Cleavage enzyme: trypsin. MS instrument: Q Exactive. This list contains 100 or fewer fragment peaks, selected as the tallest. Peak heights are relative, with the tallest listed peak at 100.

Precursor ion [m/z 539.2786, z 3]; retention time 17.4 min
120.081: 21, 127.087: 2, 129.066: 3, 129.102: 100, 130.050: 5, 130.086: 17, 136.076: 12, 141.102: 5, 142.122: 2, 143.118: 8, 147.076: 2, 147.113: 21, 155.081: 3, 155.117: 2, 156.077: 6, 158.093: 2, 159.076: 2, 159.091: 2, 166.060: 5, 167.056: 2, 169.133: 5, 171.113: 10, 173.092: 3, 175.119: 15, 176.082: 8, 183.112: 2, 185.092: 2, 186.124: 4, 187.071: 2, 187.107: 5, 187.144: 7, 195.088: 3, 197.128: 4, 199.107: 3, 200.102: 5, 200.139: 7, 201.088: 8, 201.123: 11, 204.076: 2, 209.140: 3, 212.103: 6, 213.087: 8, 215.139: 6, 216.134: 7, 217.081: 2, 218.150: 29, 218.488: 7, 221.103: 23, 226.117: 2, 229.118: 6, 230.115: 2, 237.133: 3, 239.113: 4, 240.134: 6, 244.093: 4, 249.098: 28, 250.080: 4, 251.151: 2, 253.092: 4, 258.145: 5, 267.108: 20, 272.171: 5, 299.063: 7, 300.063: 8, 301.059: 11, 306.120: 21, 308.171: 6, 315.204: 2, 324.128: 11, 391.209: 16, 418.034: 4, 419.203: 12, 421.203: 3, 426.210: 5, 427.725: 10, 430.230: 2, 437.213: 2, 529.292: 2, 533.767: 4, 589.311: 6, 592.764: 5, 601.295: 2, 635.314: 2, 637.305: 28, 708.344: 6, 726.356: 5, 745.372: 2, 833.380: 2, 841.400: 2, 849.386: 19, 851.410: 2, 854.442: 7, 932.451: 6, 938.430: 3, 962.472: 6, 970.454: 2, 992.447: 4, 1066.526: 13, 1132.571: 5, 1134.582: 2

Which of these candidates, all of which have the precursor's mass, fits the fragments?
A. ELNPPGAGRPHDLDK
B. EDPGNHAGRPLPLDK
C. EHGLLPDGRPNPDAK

C - EHGLLPDGRPNPDAK.

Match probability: 0.99
Ions assigned: y1-H2O+ (129.102); y2+ (218.150); b2-H2O+ (249.098); int PDGRPN (637.305); b3-H2O+ (306.120); y1+ (147.113); b2+ (267.108); y1-NH3+ (130.086); y10+ (1066.526); b4-H2O+ (419.203); b3+ (324.128); y2-NH3+ (201.123); y8++ (427.725); y2-H2O+ (200.139); y8+ (854.442); int HGL (308.171); int PDGR (426.210); b14-H2O++ (726.356); y10++ (533.767); a2+ (239.113); b4+ (437.213); y4+ (430.230)